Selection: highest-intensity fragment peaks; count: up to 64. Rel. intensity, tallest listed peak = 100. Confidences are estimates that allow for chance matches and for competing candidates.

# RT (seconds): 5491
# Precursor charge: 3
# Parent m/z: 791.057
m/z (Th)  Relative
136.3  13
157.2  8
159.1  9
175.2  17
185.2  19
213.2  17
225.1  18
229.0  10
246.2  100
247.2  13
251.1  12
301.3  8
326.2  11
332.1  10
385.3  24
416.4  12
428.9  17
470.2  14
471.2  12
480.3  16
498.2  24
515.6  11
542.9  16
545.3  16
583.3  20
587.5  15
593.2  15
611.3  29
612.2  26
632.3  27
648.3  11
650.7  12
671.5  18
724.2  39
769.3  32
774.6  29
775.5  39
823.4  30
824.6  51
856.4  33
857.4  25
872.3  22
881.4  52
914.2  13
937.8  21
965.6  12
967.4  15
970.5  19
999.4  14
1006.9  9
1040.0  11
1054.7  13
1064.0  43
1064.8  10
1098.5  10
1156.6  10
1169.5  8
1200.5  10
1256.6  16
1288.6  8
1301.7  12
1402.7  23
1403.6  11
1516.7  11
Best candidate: SDASHLLVFTTDDISHSALDAR, near certain, 99%
Modified residues: none
Formula: C101H159N29O37
Intensity explained: 57%
Protein's organism: Danio rerio
Precursor neutral mass: 2370.149 Da
Order not shown by the fragments: S1-H5, T11-D12, A18-D20
Labelled peaks: y1-H2O at 157.2; y1 at 175.2; y2 at 246.2; y7^2 at 385.3; a5 at 470.2; b5-H2O at 480.3; b5 at 498.2; y10^2 at 542.9; y5 at 545.3; a6 at 583.3; b6-H2O at 593.2; b6 at 611.3; y6 at 632.3; y12^2 at 650.7; b7 at 724.2; y7 at 769.3; b8 at 823.4; y15^2 at 824.6; y8 at 856.4; y16^2 at 881.4; b17^2 at 914.2; y17^2 at 937.8; b9 at 970.5; b20-H2O^2 at 1054.7; b20^2 at 1064.0; b13 at 1402.7; b13 iso1 at 1403.6

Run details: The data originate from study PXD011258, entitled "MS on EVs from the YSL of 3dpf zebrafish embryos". Organism of origin: Danio rerio. Recorded for this sample: material: extracellular vesicles. Peptides were generated by digestion with trypsin. Instrument: LTQ Orbitrap, HCD. Expect fragment mass errors of up to 0.5 m/z.